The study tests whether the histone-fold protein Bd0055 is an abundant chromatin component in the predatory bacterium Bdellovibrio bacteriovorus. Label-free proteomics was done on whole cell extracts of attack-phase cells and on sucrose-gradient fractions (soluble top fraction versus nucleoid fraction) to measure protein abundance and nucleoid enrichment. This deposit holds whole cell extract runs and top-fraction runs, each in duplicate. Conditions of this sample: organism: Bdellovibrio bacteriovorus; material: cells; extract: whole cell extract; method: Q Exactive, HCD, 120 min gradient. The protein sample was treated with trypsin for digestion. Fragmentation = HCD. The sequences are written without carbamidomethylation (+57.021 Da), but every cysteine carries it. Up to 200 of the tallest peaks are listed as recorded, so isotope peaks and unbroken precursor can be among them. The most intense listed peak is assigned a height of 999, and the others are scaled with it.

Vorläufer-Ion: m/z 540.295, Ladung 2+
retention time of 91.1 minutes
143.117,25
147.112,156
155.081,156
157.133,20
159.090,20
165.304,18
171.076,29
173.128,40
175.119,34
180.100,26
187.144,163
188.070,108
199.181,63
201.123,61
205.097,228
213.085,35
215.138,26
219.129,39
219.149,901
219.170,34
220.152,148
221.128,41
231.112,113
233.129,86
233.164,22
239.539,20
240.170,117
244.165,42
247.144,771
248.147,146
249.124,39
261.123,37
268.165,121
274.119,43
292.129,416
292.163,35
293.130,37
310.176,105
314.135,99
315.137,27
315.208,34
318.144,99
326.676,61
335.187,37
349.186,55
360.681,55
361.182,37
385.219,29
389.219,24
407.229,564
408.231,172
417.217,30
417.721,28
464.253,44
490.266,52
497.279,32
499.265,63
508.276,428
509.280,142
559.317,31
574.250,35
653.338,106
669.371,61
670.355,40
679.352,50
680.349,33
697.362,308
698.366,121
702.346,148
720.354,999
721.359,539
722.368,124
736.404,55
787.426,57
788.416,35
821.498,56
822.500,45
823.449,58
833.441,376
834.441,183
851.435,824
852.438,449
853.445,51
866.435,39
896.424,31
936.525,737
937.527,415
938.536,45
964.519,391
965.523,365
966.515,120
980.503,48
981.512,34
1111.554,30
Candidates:
1. VFIPDTPYK | confident, 99%
Monoisotopic mass: 1078.5699 Da; From protein: Homoserine kinase (thrB, Q6MLG6); Protein positions: 312-320; Species: Bdellovibrio bacteriovorus; Neutral mass: 1078.575 Da; Residues the ladder does not order: P4-D5
Annotated peaks:
y6	720.35
a2	219.15
b2	247.14
y3	407.23
y6 iso1	721.36
y4	508.28
y7	833.44
y7 iso1	834.44
y3 iso1	408.23
y1	147.11
a2 iso1	220.15
y6-18	702.35
b2 iso1	248.15
y4 iso1	509.28
y6 iso2	722.37
y2	310.18
internal-PDT	314.14
internal-PY-28	233.13
y6(2+)	360.68
y4-18	490.27
y8	980.50
y6(2+) iso1	361.18
internal-PY	261.12
y2-18	292.16
internal-PD	213.09
internal-PDTPY	574.25
y8 iso1	981.51
internal-PDT iso1	315.14
y3-18	389.22